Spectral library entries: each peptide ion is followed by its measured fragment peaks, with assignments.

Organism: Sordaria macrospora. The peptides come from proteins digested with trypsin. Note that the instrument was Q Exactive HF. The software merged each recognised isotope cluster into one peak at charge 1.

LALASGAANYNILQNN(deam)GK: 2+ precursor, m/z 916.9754
129.103 6 y1-H2O
157.134 14 a2
169.134 9
175.119 6
185.129 44 b2
197.129 14
204.135 15 y2
216.098 5 int ASG
217.134 8
232.141 28
245.129 16
253.192 9
254.151 6 int LAS-H2O
256.166 8 int ALA
272.160 9 int LAS
287.137 6 int ASGA
298.213 33 b3
316.166 57
319.160 14 y3
325.188 9
343.198 5 int ALAS
344.197 13
358.174 7
369.249 6 b4
382.209 6
387.240 32
400.222 7
415.235 87
433.205 23 y4
453.247 6
471.266 7
486.308 28
514.304 54
543.243 7
544.236 16 y5-NH3
561.263 17 y5
613.374 11
633.294 11
674.348 35 y6
746.383 11
787.430 10 y7
875.422 11
901.474 19 y8
990.463 10
1046.504 6
1064.537 17 y9
1082.526 13
1091.514 24
1161.551 26 y10-NH3
1178.577 21 y10
1201.548 8
1219.572 100
1249.619 24 y11
1300.606 8
1318.639 77
1320.650 13 y12
1373.647 14
1377.671 21 y13
1417.707 25
1464.709 24 y14
1488.747 18
1535.732 6 y15
1635.820 13
1732.841 6
Confidence in the match: high

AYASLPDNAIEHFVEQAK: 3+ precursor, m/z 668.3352
147.113 2 y1
157.134 1
159.077 3 int AS
170.092 2
173.129 2
185.092 1 int PD-CO
213.087 3 int PD
218.097 3
218.150 3 y2
235.144 2
244.108 1
246.091 3
254.150 8
301.114 1 int DNA
327.129 5 int PDN
345.158 5
346.208 2 y3
370.172 1
389.178 2
398.168 6 int PDNA
456.316 1
475.253 3 y4
483.254 2
494.237 1
511.249 2 int PDNAI
538.274 1
574.320 3 y5
583.323 2
634.823 1 y11-NH3(2+)
706.326 2
721.386 6 y6
750.864 1
777.343 1
788.411 2
805.911 2 y14(2+)
813.501 3
858.450 9 y7
924.416 1
947.392 1
950.548 2
987.491 9 y8
1023.483 1
1100.571 6 y9
1152.526 3
1171.602 1
1171.613 1 y10
1279.579 4
1285.654 14 y11
1334.753 2
1351.618 1
1400.682 12 y12
1431.810 8
1479.713 6 y13-H2O
1488.827 5
1497.736 100 y13
1559.855 3
1610.822 4 y14
1658.917 2
Confidence in the match: high